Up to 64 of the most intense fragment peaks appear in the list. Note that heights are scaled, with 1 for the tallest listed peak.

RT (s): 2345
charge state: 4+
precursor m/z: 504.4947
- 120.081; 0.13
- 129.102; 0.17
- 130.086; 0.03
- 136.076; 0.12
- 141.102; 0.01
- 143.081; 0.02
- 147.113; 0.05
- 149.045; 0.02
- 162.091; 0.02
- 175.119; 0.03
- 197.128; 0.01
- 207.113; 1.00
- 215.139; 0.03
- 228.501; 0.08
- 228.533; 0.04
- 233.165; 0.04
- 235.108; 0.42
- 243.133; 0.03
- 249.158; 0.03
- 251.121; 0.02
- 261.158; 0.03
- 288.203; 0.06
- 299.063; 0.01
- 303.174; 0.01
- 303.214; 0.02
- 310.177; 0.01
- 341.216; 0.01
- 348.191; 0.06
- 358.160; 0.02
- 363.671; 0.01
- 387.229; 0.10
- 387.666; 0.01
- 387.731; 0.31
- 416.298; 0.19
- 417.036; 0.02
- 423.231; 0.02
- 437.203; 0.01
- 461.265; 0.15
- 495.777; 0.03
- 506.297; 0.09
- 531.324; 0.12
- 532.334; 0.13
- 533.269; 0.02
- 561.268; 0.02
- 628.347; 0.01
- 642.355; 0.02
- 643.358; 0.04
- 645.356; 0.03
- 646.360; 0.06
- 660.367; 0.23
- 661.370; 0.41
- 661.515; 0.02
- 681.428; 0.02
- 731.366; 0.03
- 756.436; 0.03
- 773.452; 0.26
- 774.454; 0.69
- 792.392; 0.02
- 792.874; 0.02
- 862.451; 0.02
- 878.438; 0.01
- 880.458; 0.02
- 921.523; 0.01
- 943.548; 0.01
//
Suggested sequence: AASEFESSEGVFLFPELR
Est. probability: 0.90
PTMs: none
Molecular formula: C92H135N21O30
Matched intensity: 33%
Bond coverage: 6 of 17
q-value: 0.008
Observed mass: 2013.950 Da
Order taken from the database: S3-V11, F14-E16
Interpreted peaks: 774.45 [y6], 661.37 [y5], 387.73 [y6^2+], 461.27 [y7^2+], 120.08 [immonium F], 288.20 [y2], 643.36 [y5-H2O], 175.12 [y1], 756.44 [y6-H2O], 143.08 [b2], 921.52 [y7]

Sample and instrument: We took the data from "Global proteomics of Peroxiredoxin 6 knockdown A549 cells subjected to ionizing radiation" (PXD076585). The sample material stems from Homo sapiens. The enzyme used for digestion was trypsin. Spectra were acquired by HCD fragmentation; the instrument was Orbitrap Exploris 480.